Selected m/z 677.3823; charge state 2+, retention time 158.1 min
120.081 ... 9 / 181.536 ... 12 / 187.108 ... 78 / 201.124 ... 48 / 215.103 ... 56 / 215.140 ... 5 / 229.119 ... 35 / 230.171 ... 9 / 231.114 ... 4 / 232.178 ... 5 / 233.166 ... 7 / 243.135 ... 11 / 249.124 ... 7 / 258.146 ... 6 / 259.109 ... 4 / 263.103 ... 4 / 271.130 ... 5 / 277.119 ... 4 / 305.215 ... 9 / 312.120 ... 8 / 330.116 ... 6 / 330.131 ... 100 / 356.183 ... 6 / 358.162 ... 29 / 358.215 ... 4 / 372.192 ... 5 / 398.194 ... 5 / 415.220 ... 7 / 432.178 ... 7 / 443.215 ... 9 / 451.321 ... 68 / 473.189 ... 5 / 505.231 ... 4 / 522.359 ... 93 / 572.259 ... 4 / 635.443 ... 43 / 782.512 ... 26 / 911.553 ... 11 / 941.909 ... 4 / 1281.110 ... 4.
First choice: DVDLEFLAK[+304.2071]
Conf.: secure, 99%
Calculated monoisotopic mass: 1352.7512 Da
Share of listed intensity explained: 87%
Bonds covered: 7 of 8
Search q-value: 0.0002
Species: Mus musculus
Order not fixed by the main ion series: D1-V2
Explained peaks: 120.081 (immonium F), 187.108 (a2), 201.124 (internal DL-CO), 215.103 (b2), 215.140 (internal LE-CO), 229.119 (internal DL), 243.135 (internal LE), 249.124 (internal EF-CO), 259.109 (internal EF-H2O), 277.119 (internal EF), 305.215 (whole tag), 312.120 (b3-H2O), 330.131 (b3), 358.162 (internal DLE), 415.220 (a4), 443.215 (b4), 451.321 (y1), 505.231 (internal DLEF), 522.359 (y2), 572.259 (b5), 635.443 (y3), 782.512 (y4), 911.553 (y5)

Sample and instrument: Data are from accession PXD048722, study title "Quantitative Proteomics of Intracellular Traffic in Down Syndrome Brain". The sample under study is from Mus musculus. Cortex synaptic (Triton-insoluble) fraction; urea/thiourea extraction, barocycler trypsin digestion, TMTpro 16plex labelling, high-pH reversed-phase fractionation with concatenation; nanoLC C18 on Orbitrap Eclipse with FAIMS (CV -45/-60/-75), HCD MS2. Protease used: trypsin.